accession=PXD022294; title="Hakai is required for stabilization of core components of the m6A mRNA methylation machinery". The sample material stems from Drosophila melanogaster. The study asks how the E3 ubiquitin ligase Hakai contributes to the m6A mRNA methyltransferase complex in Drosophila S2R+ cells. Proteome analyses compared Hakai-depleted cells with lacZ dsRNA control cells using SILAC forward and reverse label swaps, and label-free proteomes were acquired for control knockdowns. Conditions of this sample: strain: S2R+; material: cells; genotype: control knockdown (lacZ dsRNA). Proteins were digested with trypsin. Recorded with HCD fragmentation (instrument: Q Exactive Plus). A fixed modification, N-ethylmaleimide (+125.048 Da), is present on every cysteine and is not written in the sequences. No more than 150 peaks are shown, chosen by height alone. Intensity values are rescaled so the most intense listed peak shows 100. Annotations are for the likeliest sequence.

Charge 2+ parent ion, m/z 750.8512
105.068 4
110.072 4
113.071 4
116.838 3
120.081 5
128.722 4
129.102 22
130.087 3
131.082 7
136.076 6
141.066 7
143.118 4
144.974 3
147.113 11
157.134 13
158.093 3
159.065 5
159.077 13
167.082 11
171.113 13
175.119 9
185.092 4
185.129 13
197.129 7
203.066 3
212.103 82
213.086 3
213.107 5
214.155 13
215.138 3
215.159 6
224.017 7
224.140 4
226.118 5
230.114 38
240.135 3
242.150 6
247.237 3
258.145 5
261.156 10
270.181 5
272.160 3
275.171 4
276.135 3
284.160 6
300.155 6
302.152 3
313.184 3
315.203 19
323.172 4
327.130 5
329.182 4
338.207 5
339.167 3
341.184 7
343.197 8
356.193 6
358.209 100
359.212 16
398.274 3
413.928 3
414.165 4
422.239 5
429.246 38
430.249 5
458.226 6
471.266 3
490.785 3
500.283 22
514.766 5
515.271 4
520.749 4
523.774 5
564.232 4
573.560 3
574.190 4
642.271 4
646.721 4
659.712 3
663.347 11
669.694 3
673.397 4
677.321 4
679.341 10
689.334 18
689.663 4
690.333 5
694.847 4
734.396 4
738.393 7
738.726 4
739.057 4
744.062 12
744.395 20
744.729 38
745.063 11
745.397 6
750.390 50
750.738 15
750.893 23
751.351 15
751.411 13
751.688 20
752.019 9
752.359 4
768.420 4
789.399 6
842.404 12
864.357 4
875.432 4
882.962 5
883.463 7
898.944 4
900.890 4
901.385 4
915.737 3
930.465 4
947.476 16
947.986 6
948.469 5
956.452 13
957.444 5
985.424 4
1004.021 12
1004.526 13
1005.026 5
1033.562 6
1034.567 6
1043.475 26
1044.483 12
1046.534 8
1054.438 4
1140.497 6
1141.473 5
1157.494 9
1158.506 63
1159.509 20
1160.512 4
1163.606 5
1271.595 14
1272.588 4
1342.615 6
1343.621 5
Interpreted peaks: no assignments
Best hit: unidentified
Observed mass: 1499.688 Da